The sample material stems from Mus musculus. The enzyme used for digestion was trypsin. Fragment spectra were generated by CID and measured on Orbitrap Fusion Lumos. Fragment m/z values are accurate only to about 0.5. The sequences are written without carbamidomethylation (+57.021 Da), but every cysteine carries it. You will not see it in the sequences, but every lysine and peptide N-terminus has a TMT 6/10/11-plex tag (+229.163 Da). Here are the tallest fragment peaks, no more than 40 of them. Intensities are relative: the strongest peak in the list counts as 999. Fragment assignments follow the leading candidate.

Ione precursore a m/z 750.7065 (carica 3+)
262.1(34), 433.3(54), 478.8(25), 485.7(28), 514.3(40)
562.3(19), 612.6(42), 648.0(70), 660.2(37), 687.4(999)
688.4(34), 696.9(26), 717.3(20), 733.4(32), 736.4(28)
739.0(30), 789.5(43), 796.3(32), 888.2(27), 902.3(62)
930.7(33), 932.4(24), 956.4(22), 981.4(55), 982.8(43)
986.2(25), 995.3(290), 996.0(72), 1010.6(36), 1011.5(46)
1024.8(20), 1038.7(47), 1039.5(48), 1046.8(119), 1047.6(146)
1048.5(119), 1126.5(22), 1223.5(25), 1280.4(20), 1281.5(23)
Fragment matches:
| m/z | ion |
|---|---|
| 262.1 | y2+ +SR |
| 956.4 | y9+ |
| 478.8 | y9++ |
| 1126.5 | y11+ +P(ox)G |
| 1223.5 | y12+ +P |
| 612.6 | y12++ |
| 1280.4 | y13+ +G |
| 982.8 | y20++ |
| 660.2 | b5+ |
| 717.3 | b6+ +G |
| 485.7 | b8++ +PR |
| 648.0 | b12++ |
| 789.5 | b15++ +P(ox)P(ox)G |
| 930.7 | b18++ +PQG |
| 995.3 | b19++ +E |
| 1038.7 | b20++ +S |
| 1010.6 | b9-NH3+ |
First choice: GTGSQGPRGPP(ox)GP(ox)P(ox)GPQGESR, 55%; GTGSQGPRGPP(ox)GPP(ox)GP(ox)QGESR, 15%
The peaks do not settle the modification site.
Precursor neutral mass: 2249.098 Da